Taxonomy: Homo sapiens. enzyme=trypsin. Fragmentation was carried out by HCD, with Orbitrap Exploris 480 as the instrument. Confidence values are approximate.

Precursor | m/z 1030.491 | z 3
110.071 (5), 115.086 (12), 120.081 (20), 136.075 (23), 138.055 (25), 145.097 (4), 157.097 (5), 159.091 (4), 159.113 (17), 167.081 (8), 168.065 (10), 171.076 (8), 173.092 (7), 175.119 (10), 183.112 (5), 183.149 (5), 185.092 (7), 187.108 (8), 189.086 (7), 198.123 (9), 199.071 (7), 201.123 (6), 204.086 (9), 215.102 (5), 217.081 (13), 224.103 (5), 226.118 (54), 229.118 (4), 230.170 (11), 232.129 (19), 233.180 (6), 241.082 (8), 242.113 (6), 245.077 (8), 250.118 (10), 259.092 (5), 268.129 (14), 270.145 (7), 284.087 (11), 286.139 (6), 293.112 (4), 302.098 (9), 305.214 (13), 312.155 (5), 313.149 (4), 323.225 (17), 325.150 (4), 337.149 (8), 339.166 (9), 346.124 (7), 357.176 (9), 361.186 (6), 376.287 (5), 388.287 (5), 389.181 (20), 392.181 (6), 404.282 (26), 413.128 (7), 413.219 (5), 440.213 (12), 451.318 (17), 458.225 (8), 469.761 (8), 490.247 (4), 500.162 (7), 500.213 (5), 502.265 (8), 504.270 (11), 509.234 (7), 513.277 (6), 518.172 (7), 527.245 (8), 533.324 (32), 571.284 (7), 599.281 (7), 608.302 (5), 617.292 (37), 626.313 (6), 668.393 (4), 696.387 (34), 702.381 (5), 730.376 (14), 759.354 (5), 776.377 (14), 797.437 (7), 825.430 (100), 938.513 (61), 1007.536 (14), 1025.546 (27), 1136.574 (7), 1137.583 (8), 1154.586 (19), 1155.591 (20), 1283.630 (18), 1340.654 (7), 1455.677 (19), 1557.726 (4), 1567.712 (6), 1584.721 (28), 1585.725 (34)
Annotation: 136.075 is immonium Y, 215.102 is y2-NH3+, 232.129 is y2+, 268.129 is internal PST-H2O, 284.087 is internal EGD-H2O, 286.139 is internal PST, 302.098 is internal EGD, 305.214 is tag ion, 346.124 is internal SEE, 357.176 is internal PSTA, 376.287 is a1+, 389.181 is internal PQY, 392.181 is internal YLD, 404.282 is b1+, 458.225 is internal PSTAT, 502.265 is internal PQYL, 533.324 is b2+, 617.292 is internal PQYLD, 668.393 is a3+, 696.387 is b3+, 730.376 is internal PQYLDL, 759.354 is y8-NH3+, 776.377 is y8+, 797.437 is a4+, 825.430 is b4+, 938.513 is b5+, 1007.536 is b6-H2O+, 1025.546 is b6+, 1136.574 is b7-H2O+, 1137.583 is b7-H2O+ isotope, 1154.586 is b7+, 1155.591 is b7+ isotope, 1283.630 is b8+, 1340.654 is b9+, 1455.677 is b10+, 1584.721 is b11+, 1585.725 is b11+ isotope
Ranked matches:
1. [+304.2071]-VEYELSEEGDEPQYLDLPSTATSVN	confident, 99%
Intensity explained: 56%
Bond coverage: 13 of 24
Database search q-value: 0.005
Organism: Homo sapiens
Specificity: one end was not made by the enzyme